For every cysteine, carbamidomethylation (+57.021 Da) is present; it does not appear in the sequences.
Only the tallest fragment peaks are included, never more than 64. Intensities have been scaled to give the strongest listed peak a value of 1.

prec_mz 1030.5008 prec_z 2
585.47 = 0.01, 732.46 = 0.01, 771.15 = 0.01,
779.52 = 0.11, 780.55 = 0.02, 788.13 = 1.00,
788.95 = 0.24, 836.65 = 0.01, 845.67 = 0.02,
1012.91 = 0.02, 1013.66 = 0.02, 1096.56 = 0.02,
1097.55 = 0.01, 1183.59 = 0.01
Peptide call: LQEDPNYSPQRFPNAQR - highly likely, 90%
Explained intensity: 68%
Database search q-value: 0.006
Neutral mass: 2058.987 Da
Residues the ladder does not order: L1-E3, P5-R11, F12-R17
Ions assigned: {"y6": 732.46, "y13 2+": 788.13, "y14 2+": 845.67}

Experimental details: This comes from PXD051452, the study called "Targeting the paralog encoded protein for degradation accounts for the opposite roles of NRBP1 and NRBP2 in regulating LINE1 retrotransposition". The sample analysed here came from Homo sapiens. Experimental condition: strain: MCF-7; material: cells; extract: immunoprecipitate, in-gel trypsin digest. The peptides come from proteins digested with trypsin. Fragments were measured at unit resolution, so match them within 0.5 m/z.